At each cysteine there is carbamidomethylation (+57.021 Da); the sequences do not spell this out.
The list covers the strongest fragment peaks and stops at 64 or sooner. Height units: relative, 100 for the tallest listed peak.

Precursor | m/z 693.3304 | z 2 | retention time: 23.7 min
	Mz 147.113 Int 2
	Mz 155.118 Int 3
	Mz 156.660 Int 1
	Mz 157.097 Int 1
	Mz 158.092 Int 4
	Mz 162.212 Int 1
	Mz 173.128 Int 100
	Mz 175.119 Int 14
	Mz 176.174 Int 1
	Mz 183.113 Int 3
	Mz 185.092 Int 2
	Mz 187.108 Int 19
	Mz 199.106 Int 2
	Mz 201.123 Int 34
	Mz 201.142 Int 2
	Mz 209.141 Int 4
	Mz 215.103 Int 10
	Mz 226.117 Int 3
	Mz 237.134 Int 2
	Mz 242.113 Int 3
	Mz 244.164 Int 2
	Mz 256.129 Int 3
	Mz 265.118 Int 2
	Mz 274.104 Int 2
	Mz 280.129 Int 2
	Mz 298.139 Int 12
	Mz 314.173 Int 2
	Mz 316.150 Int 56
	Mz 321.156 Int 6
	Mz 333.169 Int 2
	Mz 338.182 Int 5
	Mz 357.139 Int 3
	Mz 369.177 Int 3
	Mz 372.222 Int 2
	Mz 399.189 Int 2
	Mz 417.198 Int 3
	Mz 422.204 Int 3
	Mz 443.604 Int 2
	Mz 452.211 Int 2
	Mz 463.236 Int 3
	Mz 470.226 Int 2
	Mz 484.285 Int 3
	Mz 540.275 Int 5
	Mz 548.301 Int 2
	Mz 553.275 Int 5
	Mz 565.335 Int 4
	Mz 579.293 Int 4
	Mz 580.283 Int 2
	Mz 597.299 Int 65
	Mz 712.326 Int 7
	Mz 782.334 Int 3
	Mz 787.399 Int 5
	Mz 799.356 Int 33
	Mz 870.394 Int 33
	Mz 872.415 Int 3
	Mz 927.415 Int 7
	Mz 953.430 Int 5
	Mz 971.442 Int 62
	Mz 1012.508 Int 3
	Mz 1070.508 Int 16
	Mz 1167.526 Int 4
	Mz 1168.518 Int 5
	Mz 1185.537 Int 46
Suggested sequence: TVDVTASDGTTYR, high
Mods: none; Bond coverage: 10 of 12; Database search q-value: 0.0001; Protein match: Trehalase (MMYC01_201791, A0A175WFJ6); Location: 265-277; Observed mass: 1384.646 Da; Order not fixed by the main ion series: T1-V2
Marked peaks:
	Mz 147.113 Int 2 = unassigned
	Mz 155.118 Int 3 = unassigned
	Mz 156.660 Int 1 = unassigned
	Mz 157.097 Int 1 = unassigned
	Mz 158.092 Int 4 = y1-17
	Mz 162.212 Int 1 = unassigned
	Mz 173.128 Int 100 = a2
	Mz 175.119 Int 14 = y1
	Mz 176.174 Int 1 = unassigned
	Mz 183.113 Int 3 = b2-18
	Mz 185.092 Int 2 = unassigned
	Mz 187.108 Int 19 = int(VD-28)
	Mz 199.106 Int 2 = unassigned
	Mz 201.123 Int 34 = b2
	Mz 201.142 Int 2 = unassigned
	Mz 209.141 Int 4 = unassigned
	Mz 215.103 Int 10 = int(VD)
	Mz 226.117 Int 3 = unassigned
	Mz 237.134 Int 2 = unassigned
	Mz 242.113 Int 3 = unassigned
	Mz 244.164 Int 2 = unassigned
	Mz 256.129 Int 3 = unassigned
	Mz 265.118 Int 2 = int(TY)
	Mz 274.104 Int 2 = int(ASD)
	Mz 280.129 Int 2 = unassigned
	Mz 298.139 Int 12 = b3-18
	Mz 314.173 Int 2 = int(VDV)
	Mz 316.150 Int 56 = b3
	Mz 321.156 Int 6 = y2-17
	Mz 333.169 Int 2 = unassigned
	Mz 338.182 Int 5 = y2
	Mz 357.139 Int 3 = unassigned
	Mz 369.177 Int 3 = unassigned
	Mz 372.222 Int 2 = unassigned
	Mz 399.189 Int 2 = unassigned
	Mz 417.198 Int 3 = unassigned
	Mz 422.204 Int 3 = y3-17
	Mz 443.604 Int 2 = unassigned
	Mz 452.211 Int 2 = unassigned
	Mz 463.236 Int 3 = unassigned
	Mz 470.226 Int 2 = unassigned
	Mz 484.285 Int 3 = unassigned
	Mz 540.275 Int 5 = y4
	Mz 548.301 Int 2 = unassigned
	Mz 553.275 Int 5 = unassigned
	Mz 565.335 Int 4 = unassigned
	Mz 579.293 Int 4 = y5-18
	Mz 580.283 Int 2 = unassigned
	Mz 597.299 Int 65 = y5
	Mz 712.326 Int 7 = y6
	Mz 782.334 Int 3 = y7-17
	Mz 787.399 Int 5 = unassigned
	Mz 799.356 Int 33 = y7
	Mz 870.394 Int 33 = y8
	Mz 872.415 Int 3 = unassigned
	Mz 927.415 Int 7 = unassigned
	Mz 953.430 Int 5 = y9-18
	Mz 971.442 Int 62 = y9
	Mz 1012.508 Int 3 = unassigned
	Mz 1070.508 Int 16 = y10
	Mz 1167.526 Int 4 = y11-18
	Mz 1168.518 Int 5 = y11-17
	Mz 1185.537 Int 46 = y11

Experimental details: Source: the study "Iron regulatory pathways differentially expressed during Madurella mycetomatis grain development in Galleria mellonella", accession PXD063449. Derived from Madurella mycetomatis. Sample conditions: strain: MM55; material: mycelia; treatment: iron limitation; time: 7 days; medium: iron-deplete yeast nitrogen base with glucose and glutamine, pH 6.5; extract: SDS lysate, FASP tryptic digest. Cleavage enzyme: trypsin. The spectra come from Q Exactive, and fragmentation was by HCD.